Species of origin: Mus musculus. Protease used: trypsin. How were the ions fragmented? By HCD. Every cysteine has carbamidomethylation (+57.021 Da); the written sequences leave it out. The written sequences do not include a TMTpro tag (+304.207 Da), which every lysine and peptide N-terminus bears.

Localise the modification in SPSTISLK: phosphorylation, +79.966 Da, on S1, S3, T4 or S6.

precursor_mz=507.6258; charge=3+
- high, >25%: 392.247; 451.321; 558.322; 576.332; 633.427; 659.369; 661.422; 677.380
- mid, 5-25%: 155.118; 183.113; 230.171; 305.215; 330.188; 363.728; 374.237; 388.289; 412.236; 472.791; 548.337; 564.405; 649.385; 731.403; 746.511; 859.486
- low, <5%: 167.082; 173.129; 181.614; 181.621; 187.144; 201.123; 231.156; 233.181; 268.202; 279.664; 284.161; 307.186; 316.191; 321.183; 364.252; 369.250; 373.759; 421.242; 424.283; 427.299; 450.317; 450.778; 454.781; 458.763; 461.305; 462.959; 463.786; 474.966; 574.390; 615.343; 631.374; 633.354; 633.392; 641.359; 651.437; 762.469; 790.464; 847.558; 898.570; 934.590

Modification site S6, peptide SPSTIS[Phospho]LK. The evidence from b4 at 677.380, y3 at 731.403 and b5 at 790.464 fits S6 and not T4. The ions b3 at 576.332, b4 at 677.380 and y3 at 731.403 fit S6 and not S3. The fragment evidence, b1 at 392.247, b3 at 576.332 and b4 at 677.380, agrees with S6 but not with S1.

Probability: 99%
Fragment matches:
| m/z | ion |
|---|---|
| 305.215 | tag ion |
| 364.252 | a1 |
| 373.759 | y4-H3PO4++ |
| 392.247 | b1 |
| 424.283 | y5-H3PO4++ |
| 451.321 | y1 |
| 461.305 | a2 |
| 474.966 | precursor-H3PO4+++ |
| 548.337 | a3 |
| 558.322 | b3-H2O |
| 564.405 | y2 |
| 576.332 | b3 |
| 633.427 | y3-H3PO4 |
| 649.385 | a4 |
| 659.369 | b4-H2O |
| 677.380 | b4 |
| 731.403 | y3 |
| 746.511 | y4-H3PO4 |
| 762.469 | a5 |
| 790.464 | b5 |
| 847.558 | y5-H3PO4 |
| 859.486 | b6-H3PO4 |
| 934.590 | y6-H3PO4 |